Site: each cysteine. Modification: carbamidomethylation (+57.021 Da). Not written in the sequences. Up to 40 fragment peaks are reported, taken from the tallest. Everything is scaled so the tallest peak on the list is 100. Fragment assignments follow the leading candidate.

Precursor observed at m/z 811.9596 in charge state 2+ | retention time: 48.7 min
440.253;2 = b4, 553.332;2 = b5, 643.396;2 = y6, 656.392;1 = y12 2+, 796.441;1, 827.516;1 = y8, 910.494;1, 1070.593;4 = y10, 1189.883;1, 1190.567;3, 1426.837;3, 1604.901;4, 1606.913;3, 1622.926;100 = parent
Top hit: PVDKLNEIANGLLAR (prob. 90%)
PTMs: none; Formula: C71H123N21O22; Calculated monoisotopic mass: 1621.9152 Da; Mass error: -6.5 ppm; Bond coverage: 5 of 14; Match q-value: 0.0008; Cleavage: one end was not made by the enzyme; Order not shown by the fragments: P1-D3, N6-E7, I8-A9, N10-R15

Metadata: Biological source: Flavobacterium johnsoniae. The sample was digested using trypsin. Note that the instrument was timsTOF Pro.